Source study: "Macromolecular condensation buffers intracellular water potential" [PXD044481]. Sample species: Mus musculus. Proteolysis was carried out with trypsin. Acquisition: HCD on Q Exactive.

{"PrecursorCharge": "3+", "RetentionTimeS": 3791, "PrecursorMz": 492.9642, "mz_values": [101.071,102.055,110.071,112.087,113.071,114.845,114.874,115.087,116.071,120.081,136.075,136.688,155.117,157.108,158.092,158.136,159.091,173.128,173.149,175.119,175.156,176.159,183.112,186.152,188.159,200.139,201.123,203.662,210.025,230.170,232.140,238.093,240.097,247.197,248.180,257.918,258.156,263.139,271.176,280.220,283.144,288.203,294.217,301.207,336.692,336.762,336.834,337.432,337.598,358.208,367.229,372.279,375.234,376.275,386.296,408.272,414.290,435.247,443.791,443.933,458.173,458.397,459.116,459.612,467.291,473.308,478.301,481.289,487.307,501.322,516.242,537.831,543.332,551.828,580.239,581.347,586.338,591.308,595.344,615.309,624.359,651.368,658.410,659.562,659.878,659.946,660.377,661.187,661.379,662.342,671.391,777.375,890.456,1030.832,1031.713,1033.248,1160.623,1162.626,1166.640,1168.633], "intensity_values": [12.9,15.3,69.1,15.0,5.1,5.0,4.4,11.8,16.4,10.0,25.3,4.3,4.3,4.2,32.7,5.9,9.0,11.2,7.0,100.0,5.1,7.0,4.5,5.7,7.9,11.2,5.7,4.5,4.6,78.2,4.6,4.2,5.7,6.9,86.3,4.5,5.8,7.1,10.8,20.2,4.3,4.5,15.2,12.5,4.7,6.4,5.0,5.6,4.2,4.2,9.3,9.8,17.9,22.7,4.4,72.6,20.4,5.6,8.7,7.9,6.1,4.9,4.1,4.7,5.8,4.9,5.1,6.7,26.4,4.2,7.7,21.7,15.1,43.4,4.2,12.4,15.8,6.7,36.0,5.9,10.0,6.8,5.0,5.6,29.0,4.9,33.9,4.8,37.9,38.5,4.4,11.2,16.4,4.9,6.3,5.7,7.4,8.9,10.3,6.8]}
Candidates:
#1 [+229.1629]-K[+229.1629]LDASESLR: high, 99%
Mods: a TMT 6/10/11-plex tag on the N-terminus and a TMT 6/10/11-plex tag on K1
Formula: C58[13C]8H115N15[15N]2O20
Error: -0.4 ppm
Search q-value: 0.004
Cleavage: one end was not made by the enzyme
Order not shown by the fragments: none
Annotated peaks: 102.055 = imm E, 112.087 = imm R-NH3, 157.108 = y1-H2O, 158.092 = y1-NH3, 175.119 = y1, 230.170 = cleaved tag, 271.176 = y2-NH3, 288.203 = y2, 294.217 = b1^2+, 358.208 = y3-NH3, 375.234 = y3, 408.272 = b3^2+, 443.791 = b4^2+, 478.301 = b5-H2O^2+, 487.307 = b5^2+, 551.828 = b6^2+, 586.338 = b7-H2O^2+, 591.308 = y5, 595.344 = b7^2+, 662.342 = y6, 777.375 = y7, 890.456 = y8